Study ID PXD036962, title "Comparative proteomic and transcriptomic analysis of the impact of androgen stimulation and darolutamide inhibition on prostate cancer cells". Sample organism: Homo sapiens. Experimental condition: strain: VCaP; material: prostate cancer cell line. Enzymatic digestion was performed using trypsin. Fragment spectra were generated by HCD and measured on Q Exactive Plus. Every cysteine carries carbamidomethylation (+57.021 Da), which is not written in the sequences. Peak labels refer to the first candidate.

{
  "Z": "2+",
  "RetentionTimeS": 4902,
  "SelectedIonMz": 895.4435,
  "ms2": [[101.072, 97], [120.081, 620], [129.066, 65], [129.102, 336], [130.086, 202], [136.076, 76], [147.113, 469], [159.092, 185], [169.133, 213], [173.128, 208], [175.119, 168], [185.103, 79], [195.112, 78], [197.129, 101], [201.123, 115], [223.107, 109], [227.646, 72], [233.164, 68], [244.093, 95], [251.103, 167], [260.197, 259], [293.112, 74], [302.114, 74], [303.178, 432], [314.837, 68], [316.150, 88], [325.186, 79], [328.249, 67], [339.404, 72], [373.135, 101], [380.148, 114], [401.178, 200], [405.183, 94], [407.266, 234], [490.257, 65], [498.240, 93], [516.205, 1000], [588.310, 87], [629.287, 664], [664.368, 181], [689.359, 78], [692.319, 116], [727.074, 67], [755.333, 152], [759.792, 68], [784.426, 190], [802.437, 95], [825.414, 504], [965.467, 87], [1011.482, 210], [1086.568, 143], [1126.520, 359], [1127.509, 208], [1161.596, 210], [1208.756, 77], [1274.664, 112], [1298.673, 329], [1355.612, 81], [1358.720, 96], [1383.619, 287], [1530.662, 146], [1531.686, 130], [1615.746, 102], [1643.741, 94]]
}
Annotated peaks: {"b4": 516.205, "b5": 629.287, "imm F": 120.081, "b7": 825.414, "y1": 147.113, "b9": 1126.520, "y1-H2O": 129.102, "b11": 1383.619, "y2": 260.197, "y3": 407.266, "int. PV-CO": 169.133, "b8": 1011.482, "y9": 1161.596, "y1-NH3": 130.086, "b3": 401.178, "imm W": 159.092, "y5": 664.368, "int. PVWDQE": 755.333, "b12": 1530.662, "b11++": 692.319, "y10": 1274.664, "int. PV": 197.129, "int. DQE": 373.135, "imm Q": 101.072, "int. DQ": 244.093, "y7": 965.467, "b1": 185.103, "int. WD": 302.114}
What it could be:
1. (fo)-RTDDIPVWDQEFLK | 85%
PTMs: formylation on the N-terminus | Calculated monoisotopic mass: 1788.8683 Da | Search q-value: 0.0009 | Protein match: S-phase kinase-associated protein 1 (SKP1, P63208) | Position in protein: 81-94 | Species: Homo sapiens